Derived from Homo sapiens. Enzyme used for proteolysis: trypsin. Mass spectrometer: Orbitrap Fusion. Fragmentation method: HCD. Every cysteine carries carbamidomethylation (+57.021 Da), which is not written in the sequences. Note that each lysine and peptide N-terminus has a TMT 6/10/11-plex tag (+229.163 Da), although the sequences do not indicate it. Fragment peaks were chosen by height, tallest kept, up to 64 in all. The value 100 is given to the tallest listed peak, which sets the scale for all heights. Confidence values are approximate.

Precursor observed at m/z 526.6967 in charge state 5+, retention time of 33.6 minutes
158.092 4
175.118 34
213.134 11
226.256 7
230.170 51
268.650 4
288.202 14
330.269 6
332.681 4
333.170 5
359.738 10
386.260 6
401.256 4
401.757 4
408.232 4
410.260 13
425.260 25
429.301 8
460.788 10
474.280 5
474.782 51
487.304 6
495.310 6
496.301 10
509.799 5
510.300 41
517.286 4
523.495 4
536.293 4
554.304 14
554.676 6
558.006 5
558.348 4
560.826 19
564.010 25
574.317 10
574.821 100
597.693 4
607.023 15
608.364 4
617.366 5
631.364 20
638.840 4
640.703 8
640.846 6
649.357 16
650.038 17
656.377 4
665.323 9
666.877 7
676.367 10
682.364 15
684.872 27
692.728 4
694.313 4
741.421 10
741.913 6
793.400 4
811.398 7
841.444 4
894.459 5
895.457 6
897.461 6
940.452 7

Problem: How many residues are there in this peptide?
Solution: Number of residues: 16.

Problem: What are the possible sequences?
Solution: MKTEAELAKEEQEHLR (prob. 99%)

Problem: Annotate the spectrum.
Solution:
574.82: b(6)++
474.78: b(4)++
230.17: tag ion
510.30: b(5)++
175.12: y(1)
684.87: y(9)++
564.01: b(9)+++
425.26: y(3)
631.36: b(7)++
650.04: b(11)+++
649.36: y(8)++
607.02: b(10)+++
682.36: y(5)
554.30: y(4)
288.20: y(2)
410.26: b(3)++
213.13: y(3)++
741.42: y(10)++
676.37: y(9)-NH3++
359.74: b(2)++
429.30: internal AK
811.40: y(6)
940.45: y(7)
666.88: b(8)++
640.85: y(8)-NH3++
487.30: internal KE
897.46: y(13)-NH3++
333.17: y(5)-NH3++
408.23: y(3)-NH3
332.68: y(5)-H2O++
536.29: y(4)-H2O
401.76: b(3)-H2O++ 13C
401.26: b(3)-H2O++
268.65: y(4)-H2O++
692.73: b(12)+++
793.40: y(6)-H2O
158.09: y(1)-NH3

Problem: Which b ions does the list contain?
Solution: b2, b3, b4, b5, b6, b7, b8, b9, b10, b11 and b12.

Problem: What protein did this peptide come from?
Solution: Nucleolar protein 14 (NOP14, P78316), residues 272 to 287.